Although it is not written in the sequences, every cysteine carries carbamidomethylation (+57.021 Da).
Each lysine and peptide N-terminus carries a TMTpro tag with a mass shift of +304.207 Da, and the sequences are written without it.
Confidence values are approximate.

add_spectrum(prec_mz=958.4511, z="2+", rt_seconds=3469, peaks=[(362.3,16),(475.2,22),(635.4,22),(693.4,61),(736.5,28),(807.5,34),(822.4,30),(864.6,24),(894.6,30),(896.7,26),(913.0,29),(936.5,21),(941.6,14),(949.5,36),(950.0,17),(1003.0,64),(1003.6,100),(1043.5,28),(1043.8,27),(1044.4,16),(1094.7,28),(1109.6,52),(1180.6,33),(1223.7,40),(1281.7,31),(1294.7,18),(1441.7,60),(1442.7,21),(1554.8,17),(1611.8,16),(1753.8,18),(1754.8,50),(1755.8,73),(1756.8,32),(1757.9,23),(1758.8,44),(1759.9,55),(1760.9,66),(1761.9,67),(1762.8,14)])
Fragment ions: y6 693.4, y7 +E 822.4, y10 +GTE 1109.6, y11 +A 1180.6, y12 +T 1281.7, y13 +C 1441.7, y14 +I 1554.8, b1 +G 362.3, b2 +I 475.2, b3 +C 635.4, b4 +T 736.5, b5 +A 807.5, b6 +G 864.6, b8 +TE 1094.7, b9 +E 1223.7, b10 +A 1294.7, p-H2O++ 949.5, y13 iso1 1442.7
Possible peptides:
* GICTAGTEEACMVGR - 99%
Mods: only the fixed ones; Mass error: -2.4 ppm; Matched intensity: 41%; Stretches of unproven order: T7-E8, C11-R15

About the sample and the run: The analysed material came from Macaca mulatta. Sample conditions: run type: fraction series; material: seminal fluid; mixed conditions: pre-THC, moderate THC, heavy THC and post-discontinuation samples plus pooled reference. Peptides were produced with trypsin as the protease. The mass spectrometer used for acquisition was Orbitrap Fusion. Fragment tolerance: 0.5 m/z.